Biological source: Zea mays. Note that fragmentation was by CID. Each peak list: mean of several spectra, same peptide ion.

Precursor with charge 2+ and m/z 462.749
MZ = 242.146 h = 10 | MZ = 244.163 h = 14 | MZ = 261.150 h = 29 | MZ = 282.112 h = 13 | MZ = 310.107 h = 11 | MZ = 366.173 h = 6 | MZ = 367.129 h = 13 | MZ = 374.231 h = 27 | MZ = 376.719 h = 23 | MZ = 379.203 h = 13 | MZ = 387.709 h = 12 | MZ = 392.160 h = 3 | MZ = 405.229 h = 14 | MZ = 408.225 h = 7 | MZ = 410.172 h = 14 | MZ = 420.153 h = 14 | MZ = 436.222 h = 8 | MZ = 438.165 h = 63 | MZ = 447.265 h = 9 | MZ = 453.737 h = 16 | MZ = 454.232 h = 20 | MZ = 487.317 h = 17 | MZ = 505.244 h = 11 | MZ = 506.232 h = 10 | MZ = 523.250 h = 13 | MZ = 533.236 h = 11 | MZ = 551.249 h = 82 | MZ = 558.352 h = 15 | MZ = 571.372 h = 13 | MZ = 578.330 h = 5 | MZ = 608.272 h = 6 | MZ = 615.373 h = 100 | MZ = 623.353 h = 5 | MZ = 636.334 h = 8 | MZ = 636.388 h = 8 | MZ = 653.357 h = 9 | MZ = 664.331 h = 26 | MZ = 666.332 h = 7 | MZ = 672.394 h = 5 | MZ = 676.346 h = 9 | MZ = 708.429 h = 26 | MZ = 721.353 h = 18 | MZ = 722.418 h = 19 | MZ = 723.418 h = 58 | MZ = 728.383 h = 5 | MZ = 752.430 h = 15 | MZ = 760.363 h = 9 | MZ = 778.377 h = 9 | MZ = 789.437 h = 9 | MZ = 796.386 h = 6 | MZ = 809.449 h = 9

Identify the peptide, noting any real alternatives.
N(+0.98)GHGAIIGGK
Reliability: confident, 99%

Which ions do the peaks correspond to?
615.373 -> y7; 551.249 -> b6; 438.165 -> b5; 261.150 -> y3; 374.231 -> y4; 664.331 -> b7; 376.719 -> y8++; 454.232 -> precursor-NH3++; 721.353 -> b8; 487.317 -> y5; 453.737 -> precursor-H2O++; 752.430 -> y8; 558.352 -> y6; 244.163 -> y5++; 405.229 -> y9++; 410.172 -> a5; 420.153 -> b5-H2O; 523.250 -> a6; 379.203 -> int HGAI; 367.129 -> b4; 533.236 -> b6-H2O; 310.107 -> b3; 242.146 -> int GAI; 760.363 -> b9-H2O; 809.449 -> y9; 778.377 -> b9; 636.334 -> a7

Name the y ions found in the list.
y3, y4, y5, y6, y7, y8 and y9.

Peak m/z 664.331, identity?
That peak, m/z 664.331, is b7: the first 7 residues (NGHGAII), charge 1+.